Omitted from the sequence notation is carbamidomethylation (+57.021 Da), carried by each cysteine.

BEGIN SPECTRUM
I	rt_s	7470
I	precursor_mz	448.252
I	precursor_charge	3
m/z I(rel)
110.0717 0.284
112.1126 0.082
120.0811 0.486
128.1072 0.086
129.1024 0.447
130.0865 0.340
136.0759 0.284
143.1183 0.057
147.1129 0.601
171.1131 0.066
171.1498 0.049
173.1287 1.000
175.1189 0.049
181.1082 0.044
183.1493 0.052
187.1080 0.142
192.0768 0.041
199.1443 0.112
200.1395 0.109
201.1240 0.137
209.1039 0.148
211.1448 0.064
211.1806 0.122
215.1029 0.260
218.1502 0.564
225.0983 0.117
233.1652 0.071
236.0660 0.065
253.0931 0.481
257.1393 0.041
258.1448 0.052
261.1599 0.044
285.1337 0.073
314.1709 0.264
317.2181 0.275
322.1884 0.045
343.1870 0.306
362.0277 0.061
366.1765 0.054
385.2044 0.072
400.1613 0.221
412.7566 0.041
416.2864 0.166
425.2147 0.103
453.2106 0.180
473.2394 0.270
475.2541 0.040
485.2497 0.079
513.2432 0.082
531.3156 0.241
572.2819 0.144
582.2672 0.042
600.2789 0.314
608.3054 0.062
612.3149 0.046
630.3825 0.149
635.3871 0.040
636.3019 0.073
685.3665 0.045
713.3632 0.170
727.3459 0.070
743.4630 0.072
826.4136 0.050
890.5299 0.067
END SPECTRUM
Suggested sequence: SLDHFIVDVVAK
ID confidence: 99%
Elemental formula: C62H99N15O18
Bond coverage: 9 of 11
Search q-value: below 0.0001
Neutral mass: 1341.734 Da
Residues the ladder does not order: S1-L2, D3-H4
Fragment assignments: {"y1": 147.11, "y2": 218.15, "y3": 317.22, "y4": 416.29, "y5": 531.32, "y6": 630.38, "y7": 743.46, "y8": 890.53, "b2": 201.12, "b4": 453.21, "b5": 600.28, "b6": 713.36, "y1-H2O": 129.10, "y1-NH3": 130.09, "y2-H2O": 200.14, "b5-H2O": 582.27, "a2": 173.13, "a4": 425.21, "a5": 572.28, "a6": 685.37, "internal VA-CO": 143.12, "internal VA": 171.11, "internal VV-CO": 171.15, "internal VD-CO": 187.11, "internal VV": 199.14, "internal VD": 215.10, "internal DH-CO": 225.10, "internal FI-CO": 233.17, "internal DH": 253.09, "internal HF-CO": 257.14, "internal FI": 261.16, "internal HF": 285.13, "internal VDV": 314.17, "internal LDH": 366.18, "internal DHF": 400.16, "internal FIVD": 475.25, "internal LDHF": 513.24, "imm H": 110.07, "imm F": 120.08}

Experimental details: The study covers Caenorhabditis elegans and Homo sapiens. Enzyme used for proteolysis: trypsin. Instrument: Q Exactive HF, HCD.